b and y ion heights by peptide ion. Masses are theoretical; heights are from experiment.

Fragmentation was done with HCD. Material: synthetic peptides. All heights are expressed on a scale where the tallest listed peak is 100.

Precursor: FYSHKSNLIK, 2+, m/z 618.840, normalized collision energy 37
147.1128/100 y1
260.1969/33 y2
311.1390/24 b2
420.2585/24 y7^2
463.7745/11 y8^2
489.2456/14 b8^2
535.2300/15 b4
545.3062/8 y9^2
574.3559/28 y5
663.3250/15 b5
702.4509/28 y6
839.5098/12 y7
864.3999/14 b7
926.5418/39 y8
977.4839/31 b8

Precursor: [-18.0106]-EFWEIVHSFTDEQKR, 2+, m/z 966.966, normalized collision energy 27
175.1190/21 y1
445.1870/25 b3
560.3151/28 y4
574.2296/62 b4
623.8124/21 y10^2
675.3420/7 y5
680.3544/24 y11^2
687.3137/40 b5
744.8757/10 y12^2
776.3897/15 y6
786.3821/11 b6
837.9153/8 y13^2
923.4410/46 b7
1010.4730/86 b8
1147.5491/100 y9
1246.6174/52 y10
1359.7015/7 y11
1373.6161/13 b11
1758.8123/5 b14

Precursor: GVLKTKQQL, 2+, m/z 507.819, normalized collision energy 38
132.1019/24 y1
157.0972/99 b2
260.1605/17 y2
270.1812/21 b3
373.2320/35 y6^2
378.2423/13 b7^2
388.2191/21 y3
398.2762/13 b4
429.7740/20 y7^2
442.2716/10 b8^2
499.3239/35 b5
516.3140/37 y4
617.3617/81 y5
627.4188/14 b6
745.4567/100 y6
755.4774/18 b7
858.5407/41 y7
883.5359/2 b8

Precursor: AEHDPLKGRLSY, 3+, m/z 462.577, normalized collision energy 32
182.0812/11 y1
201.0870/12 b2
227.0901/2 b4^2
269.1132/5 y2
275.6164/1 b5^2
338.1459/21 b3
362.2110/12 y6^2
382.1973/2 y3
418.7531/9 y7^2
453.1729/79 b4
467.2794/83 y8^2
502.7672/4 b9^2
524.7929/12 y9^2
538.2984/4 y4
550.2256/19 b5
593.3224/37 y10^2
595.3198/100 y5
602.8253/2 b11^2
657.8437/11 y11^2
663.3097/7 b6
723.4148/88 y6
836.4988/22 y7
933.5516/54 y8
1048.5786/6 y9

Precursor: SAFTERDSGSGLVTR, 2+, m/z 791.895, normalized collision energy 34
159.0764/27 b2
175.1190/100 y1
276.1666/19 y2
306.1448/21 b3
375.2350/11 y3
407.1925/10 b4
488.3191/6 y4
524.2807/53 y10^2
545.3406/10 y5
548.2387/7 b11^2
588.8020/8 y11^2
632.3726/8 y6
639.3259/7 y12^2
689.3940/26 y7
692.3362/15 b6
704.8388/5 b14^2
712.8600/13 y13^2
776.4261/85 y8
807.3632/37 b7
891.4531/52 y9
894.3952/7 b8
1038.4487/7 b10
1095.4701/48 b11
1208.5542/39 b12
1307.6227/13 b13
1408.6703/14 b14

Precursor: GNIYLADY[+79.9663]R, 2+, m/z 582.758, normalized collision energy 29
172.0717/63 b2
175.1190/5 y1
285.1557/45 b3
418.1486/50 y2
440.6837/2 y6^2
448.2191/9 b4
497.2257/2 y7^2
533.1755/20 y3
561.3031/4 b5
604.2126/75 y4
717.2968/100 y5
880.3600/100 y6
993.4442/10 y7